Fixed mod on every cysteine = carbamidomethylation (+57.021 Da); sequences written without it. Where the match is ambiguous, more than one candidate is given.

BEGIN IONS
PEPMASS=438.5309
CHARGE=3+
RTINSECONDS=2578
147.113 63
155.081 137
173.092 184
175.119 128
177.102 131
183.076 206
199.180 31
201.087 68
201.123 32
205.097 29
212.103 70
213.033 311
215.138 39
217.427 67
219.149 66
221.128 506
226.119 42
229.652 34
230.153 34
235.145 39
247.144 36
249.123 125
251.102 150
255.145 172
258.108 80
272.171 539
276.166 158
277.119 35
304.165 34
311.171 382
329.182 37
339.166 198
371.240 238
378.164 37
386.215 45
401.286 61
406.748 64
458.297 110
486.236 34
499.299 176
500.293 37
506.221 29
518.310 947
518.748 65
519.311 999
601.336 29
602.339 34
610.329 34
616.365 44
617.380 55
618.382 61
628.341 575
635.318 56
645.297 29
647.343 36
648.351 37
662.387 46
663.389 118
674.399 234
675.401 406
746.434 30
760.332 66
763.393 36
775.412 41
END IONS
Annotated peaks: 175.119 y1 | 276.166 y2 | 506.221 y4 | 251.102 a2
Candidate: DYMRELDDTR
Estimated confidence: good
Alternatives: n/a
Monoisotopic mass: 1312.5718 Da
Mass error: -0.7 ppm
Matched intensity: 5%
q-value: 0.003
Precursor neutral mass: 1312.571 Da
Another precursor seems to contribute: EAGVFVPR, 2+, precursor 437.74. Ions: 201.087 b2 | 258.108 b3 | 272.171 y2 | 371.240 y3 | 518.310 y4 | 617.380 y5 | 674.399 y6

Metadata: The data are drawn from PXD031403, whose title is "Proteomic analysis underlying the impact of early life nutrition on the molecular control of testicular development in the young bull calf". Source organism: Bos taurus. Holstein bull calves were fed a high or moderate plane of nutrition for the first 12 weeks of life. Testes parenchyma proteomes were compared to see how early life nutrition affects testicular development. Enzymatic digestion was performed using trypsin. The mass spectrometer used was Q Exactive, with HCD as the fragmentation method.